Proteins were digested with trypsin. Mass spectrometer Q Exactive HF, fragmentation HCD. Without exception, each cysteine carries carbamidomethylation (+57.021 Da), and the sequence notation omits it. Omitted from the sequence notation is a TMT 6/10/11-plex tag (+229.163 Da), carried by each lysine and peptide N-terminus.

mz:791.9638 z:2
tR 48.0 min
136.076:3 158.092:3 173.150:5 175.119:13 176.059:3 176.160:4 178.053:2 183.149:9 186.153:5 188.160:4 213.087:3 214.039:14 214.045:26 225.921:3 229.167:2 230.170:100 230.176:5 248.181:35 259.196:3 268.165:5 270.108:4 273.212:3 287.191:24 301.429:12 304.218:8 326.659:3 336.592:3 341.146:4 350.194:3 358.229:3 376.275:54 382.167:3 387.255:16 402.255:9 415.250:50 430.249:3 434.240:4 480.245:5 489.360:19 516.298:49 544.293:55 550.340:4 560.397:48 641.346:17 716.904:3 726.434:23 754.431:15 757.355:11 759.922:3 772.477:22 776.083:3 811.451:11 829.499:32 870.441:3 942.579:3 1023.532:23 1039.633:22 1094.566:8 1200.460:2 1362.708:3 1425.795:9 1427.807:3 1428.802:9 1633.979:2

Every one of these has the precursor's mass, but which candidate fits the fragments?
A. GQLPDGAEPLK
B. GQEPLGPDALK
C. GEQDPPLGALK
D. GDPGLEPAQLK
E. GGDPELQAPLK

Answer: B
Matched b and y ions: 5 for A, 15 for B, 8 for C, 4 for D and 4 for E.

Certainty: firm, 99%
Annotation: 213.087 -> internal-PD | 230.170 -> tag ion | 259.196 -> a1 | 268.165 -> internal-PLG | 270.108 -> internal-GPD | 287.191 -> b1 | 341.146 -> internal-GPDA | 376.275 -> y1 | 387.255 -> a2 | 415.250 -> b2 | 480.245 -> internal-PLGPD | 489.360 -> y2 | 516.298 -> a3 | 544.293 -> b3 | 560.397 -> y3 | 641.346 -> b4 | 726.434 -> a5 | 754.431 -> b5 | 772.477 -> y5 | 811.451 -> b6 | 829.499 -> y6 | 942.579 -> y7 | 1023.532 -> b8 | 1039.633 -> y8 | 1094.566 -> b9